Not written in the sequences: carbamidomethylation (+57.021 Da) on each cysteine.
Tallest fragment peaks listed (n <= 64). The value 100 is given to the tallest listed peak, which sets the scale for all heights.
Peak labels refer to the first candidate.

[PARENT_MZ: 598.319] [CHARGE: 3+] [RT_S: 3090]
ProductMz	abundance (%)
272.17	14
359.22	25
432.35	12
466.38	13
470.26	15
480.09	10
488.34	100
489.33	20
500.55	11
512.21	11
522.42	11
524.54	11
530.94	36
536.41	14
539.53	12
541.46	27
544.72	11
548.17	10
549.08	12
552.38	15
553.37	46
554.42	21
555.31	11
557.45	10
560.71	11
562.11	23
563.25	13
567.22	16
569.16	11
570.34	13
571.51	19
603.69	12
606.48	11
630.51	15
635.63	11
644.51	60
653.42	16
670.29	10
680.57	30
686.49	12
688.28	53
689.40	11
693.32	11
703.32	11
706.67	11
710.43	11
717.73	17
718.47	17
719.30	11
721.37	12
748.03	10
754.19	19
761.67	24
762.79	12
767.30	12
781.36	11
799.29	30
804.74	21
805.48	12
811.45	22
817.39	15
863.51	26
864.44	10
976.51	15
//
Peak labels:
y2 +PR: 272.17
y3 +S: 359.22
y4 +E: 488.34
y6 +TV: 688.28
y7 +E: 817.39
b5: 606.48
b7 +EQ: 863.51
b7²⁺: 432.35
b8 +L: 976.51
b9²⁺ +E: 553.37
b11²⁺ +TV: 653.42
b13²⁺ +ES: 761.67
y4-H2O: 470.26
y5-NH3: 570.34
b11-H2O²⁺: 644.51
y4 isotope: 489.33
y6 isotope: 689.40
b7 isotope: 864.44
Peptide matches:
1) LHLLEEQLETVESPR (99%)
Mods: none
Molecular formula: C78H129N21O27
Monoisotopic mass: 1791.9367 Da
Bond coverage: 7 of 14
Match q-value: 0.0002
Protein's organism: Trypanosoma cruzi
Stretches of unproven order: L1-E5, E6-Q7, T10-V11, P14-R15

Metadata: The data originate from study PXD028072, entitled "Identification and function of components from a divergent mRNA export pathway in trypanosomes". The sample derives from Trypanosoma cruzi Dm28c. The study looks for protein interactors of the mRNA export factors TcSub2 and TceIF4AIII in Trypanosoma cruzi, to find new parts of the trypanosome mRNA maturation and export machinery. Each bait purification is paired with a wild-type control purification. Conditions of this sample: strain: Dm28c; genotype: wild type. Proteins were proteolysed with trypsin. Which instrument? LTQ Orbitrap XL ETD. The fragment scans are low resolution (about ±0.5 m/z).